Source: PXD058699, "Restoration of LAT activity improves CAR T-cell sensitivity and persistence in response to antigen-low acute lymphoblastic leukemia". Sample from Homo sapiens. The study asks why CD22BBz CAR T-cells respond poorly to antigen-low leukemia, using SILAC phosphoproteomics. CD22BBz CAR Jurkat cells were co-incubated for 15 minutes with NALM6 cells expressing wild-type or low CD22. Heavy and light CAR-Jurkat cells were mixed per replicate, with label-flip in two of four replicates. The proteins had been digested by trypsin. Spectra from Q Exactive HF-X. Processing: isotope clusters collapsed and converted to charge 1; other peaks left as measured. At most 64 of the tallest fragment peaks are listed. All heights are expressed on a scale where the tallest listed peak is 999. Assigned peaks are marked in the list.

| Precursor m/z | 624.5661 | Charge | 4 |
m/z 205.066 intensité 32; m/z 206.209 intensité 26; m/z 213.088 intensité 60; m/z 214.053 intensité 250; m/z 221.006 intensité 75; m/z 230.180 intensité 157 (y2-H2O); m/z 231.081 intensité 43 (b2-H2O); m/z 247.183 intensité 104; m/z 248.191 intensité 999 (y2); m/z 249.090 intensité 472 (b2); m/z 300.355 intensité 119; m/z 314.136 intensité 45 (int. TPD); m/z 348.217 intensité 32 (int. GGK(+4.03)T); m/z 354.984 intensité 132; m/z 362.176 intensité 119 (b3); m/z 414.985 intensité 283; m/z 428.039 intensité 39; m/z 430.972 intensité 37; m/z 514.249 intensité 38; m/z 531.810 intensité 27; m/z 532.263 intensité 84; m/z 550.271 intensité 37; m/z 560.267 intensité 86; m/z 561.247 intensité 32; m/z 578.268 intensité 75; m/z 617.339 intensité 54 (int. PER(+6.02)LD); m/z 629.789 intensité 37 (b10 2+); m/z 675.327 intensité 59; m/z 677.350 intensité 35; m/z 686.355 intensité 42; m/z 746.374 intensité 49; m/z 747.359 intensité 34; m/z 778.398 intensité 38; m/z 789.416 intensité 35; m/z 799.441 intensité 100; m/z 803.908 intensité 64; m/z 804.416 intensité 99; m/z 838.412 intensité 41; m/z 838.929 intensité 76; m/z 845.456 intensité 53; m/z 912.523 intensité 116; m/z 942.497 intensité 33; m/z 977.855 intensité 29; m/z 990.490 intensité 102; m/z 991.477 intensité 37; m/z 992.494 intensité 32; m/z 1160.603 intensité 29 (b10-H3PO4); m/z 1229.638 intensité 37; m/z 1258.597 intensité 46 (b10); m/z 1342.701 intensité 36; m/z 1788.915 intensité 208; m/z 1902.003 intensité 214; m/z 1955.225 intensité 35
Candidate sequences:
* TM(+15.99)IIS(+79.97)PER(+6.02)LDPFADGGK(+4.03)TPDPK(+4.03) 55%
* TM(+15.99)IISPER(+6.02)LDPFADGGK(+4.03)T(+79.97)PDPK(+4.03) 5%
Measured neutral mass: 2494.235 Da